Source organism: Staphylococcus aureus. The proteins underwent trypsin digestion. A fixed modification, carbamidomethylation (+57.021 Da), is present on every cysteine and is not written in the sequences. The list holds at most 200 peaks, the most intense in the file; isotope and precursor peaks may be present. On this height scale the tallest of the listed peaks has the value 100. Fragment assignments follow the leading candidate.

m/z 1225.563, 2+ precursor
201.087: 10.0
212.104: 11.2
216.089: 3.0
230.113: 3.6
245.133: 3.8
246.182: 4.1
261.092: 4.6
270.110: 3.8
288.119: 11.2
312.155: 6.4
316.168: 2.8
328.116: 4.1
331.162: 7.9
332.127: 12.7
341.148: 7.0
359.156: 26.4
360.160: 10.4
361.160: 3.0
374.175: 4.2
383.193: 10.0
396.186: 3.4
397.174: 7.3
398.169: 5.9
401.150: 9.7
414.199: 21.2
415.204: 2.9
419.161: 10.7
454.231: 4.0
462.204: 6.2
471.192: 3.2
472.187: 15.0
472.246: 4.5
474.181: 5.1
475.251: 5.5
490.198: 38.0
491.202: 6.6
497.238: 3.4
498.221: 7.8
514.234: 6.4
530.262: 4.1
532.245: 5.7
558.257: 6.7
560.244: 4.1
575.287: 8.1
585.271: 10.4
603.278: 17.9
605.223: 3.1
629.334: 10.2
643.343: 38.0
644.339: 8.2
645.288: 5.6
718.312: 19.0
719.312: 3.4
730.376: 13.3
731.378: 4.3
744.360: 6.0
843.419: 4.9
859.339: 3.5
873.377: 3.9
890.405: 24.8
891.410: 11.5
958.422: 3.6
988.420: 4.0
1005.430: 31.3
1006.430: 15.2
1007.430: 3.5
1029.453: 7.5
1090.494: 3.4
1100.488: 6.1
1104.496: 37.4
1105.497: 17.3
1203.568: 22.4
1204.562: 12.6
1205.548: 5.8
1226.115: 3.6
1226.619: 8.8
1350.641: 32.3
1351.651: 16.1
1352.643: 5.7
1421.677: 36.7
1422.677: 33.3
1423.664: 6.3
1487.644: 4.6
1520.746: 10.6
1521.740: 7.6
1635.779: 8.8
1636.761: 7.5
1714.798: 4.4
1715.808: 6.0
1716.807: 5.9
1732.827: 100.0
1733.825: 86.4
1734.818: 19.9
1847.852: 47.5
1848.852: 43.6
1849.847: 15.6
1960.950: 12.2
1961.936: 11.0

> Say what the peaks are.
mz,ion
201.087,AE internal
212.104,b3-H2O
230.113,b3
245.133,MI internal
246.182,y2
261.092,EM internal
270.110,SAE-H2O internal
288.119,SAE internal
312.155,PDV internal
328.116,DPD internal
331.162,a4
332.127,AEM internal
341.148,b4-H2O
359.156,b4
360.160,MID internal
374.175,EMI internal
383.193,PDVA internal
398.169,PAND internal
419.161,SAEM internal
462.204,a5
472.187,b5-H2O
475.251,y4
490.198,b5
491.202,b5 M+1
497.238,PANDV internal
530.262,PDVAF internal
575.287,a6
585.271,b6-H2O
603.278,b6
629.334,PDVAFV internal
643.343,y6
718.312,b7
719.312,b7 M+1
730.376,y7
731.378,y7 M+1
873.377,y8-NH3
890.405,y8
891.410,y8 M+1
1005.430,y9
1006.430,y9 M+1
1007.430,y9 M+2
1029.453,b10
1100.488,b11
1104.496,y10
1105.497,y10 M+1
1203.568,y11
1204.562,y11 M+1
1350.641,y12
1351.651,y12 M+1
1352.643,y12 M+2
1421.677,y13
1422.677,y13 M+1
1520.746,y14
1521.740,y14 M+1
1635.779,y15
1714.798,y16-H2O
1715.808,y16-NH3
1716.807,y16-NH3 M+1
1732.827,y16
1733.825,y16 M+1
1734.818,y16 M+2
1847.852,y17
1848.852,y17 M+1
1849.847,y17 M+2
1960.950,y18
1961.936,y18 M+1

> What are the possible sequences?
* ASAEMIDPDVAFVVDCSPANDVK (prob. 99%)